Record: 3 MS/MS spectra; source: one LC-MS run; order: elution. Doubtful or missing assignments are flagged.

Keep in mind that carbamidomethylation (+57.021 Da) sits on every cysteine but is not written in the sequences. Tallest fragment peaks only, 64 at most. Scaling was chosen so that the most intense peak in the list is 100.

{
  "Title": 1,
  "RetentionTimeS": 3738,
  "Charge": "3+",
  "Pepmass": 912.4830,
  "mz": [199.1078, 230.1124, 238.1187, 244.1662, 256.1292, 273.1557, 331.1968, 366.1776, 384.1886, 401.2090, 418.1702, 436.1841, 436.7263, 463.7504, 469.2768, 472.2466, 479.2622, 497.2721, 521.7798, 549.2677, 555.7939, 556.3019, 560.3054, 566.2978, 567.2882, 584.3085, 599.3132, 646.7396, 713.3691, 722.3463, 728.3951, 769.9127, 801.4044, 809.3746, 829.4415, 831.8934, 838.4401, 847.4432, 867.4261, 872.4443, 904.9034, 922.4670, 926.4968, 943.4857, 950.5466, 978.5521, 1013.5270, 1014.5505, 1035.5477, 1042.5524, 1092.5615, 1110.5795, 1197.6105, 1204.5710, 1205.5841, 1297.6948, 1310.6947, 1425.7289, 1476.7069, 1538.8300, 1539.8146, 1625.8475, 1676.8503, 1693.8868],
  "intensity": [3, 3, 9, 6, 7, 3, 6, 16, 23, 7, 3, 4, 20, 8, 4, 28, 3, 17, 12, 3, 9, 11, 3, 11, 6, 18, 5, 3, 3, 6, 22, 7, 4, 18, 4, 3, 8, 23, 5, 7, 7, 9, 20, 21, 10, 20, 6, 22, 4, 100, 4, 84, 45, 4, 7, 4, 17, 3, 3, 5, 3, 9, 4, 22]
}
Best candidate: no peptide assigned

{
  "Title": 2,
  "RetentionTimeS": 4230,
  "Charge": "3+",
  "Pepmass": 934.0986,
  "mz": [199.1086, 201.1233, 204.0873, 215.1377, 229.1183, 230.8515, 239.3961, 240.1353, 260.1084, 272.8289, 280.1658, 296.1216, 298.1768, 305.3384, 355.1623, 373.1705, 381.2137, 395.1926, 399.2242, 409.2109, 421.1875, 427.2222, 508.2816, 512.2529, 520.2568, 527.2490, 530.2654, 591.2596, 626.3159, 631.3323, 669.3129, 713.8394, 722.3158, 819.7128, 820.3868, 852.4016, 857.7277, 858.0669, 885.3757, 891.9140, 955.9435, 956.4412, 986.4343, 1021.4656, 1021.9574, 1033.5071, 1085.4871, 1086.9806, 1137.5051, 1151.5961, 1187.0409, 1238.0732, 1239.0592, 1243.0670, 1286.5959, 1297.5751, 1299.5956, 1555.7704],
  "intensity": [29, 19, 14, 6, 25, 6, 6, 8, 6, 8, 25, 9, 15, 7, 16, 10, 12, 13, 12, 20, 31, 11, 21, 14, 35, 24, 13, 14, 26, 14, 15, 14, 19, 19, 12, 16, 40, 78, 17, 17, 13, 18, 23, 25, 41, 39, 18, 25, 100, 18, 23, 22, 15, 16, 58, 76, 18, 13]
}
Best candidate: IDPTVTMMQVEEKPDVTYSDVGGCK via the M+1 peak
How sure: 85%
Peak annotations: 199.1086 -> int PT, 201.1233 -> a2, 229.1183 -> b2, 260.1084 -> int MQ, 298.1768 -> a3, 399.2242 -> a4, 409.2109 -> b4-H2O, 421.1875 -> y4, 427.2222 -> b4, 508.2816 -> b5-H2O, 520.2568 -> y5, 530.2654 -> int PTVTM, 722.3158 -> y7, 857.7277 -> y23+++, 858.0669 -> y23+++ M+1, 885.3757 -> y8, 891.9140 -> y16++, 955.9435 -> y17++, 956.4412 -> y17++ M+1, 986.4343 -> y9, 1021.4656 -> y18++, 1085.4871 -> y10, 1086.9806 -> y19++, 1137.5051 -> y20++, 1187.0409 -> y21++, 1238.0732 -> b23-H2O++, 1297.5751 -> y12

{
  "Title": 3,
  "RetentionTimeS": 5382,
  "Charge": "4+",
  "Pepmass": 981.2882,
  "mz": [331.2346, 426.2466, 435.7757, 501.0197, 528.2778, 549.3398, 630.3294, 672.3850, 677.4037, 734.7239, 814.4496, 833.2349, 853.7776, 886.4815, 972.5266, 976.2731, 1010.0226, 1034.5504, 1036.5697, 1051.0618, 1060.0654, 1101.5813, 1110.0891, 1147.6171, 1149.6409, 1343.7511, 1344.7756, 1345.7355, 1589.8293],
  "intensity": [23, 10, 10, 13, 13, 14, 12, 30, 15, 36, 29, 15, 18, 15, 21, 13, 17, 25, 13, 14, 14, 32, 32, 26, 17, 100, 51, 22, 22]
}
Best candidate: ITSKPQGTNQIQKPTPSPDVTIGTSPVLDEIQFAALK via the M+2 peak
How sure: 90%
Peak annotations: 331.2346 -> y3, 528.2778 -> b10++, 549.3398 -> y5, 672.3850 -> y12++, 677.4037 -> y6, 976.2731 -> parent-H2O++++, 1010.0226 -> b19++, 1034.5504 -> y9, 1036.5697 -> y29+++, 1051.0618 -> b20-NH3++, 1101.5813 -> b21-NH3++, 1110.0891 -> b21++, 1147.6171 -> y10, 1343.7511 -> y12

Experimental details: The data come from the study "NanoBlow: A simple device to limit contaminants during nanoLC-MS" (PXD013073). The sample derives from Mus musculus. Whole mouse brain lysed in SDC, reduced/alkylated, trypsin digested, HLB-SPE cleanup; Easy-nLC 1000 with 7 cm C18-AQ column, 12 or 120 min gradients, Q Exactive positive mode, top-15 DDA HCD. Experimental condition: material: brain tryptic digest; dose: 100 ng peptide injected. Proteins were subjected to digestion with trypsin. Measured on Q Exactive (HCD).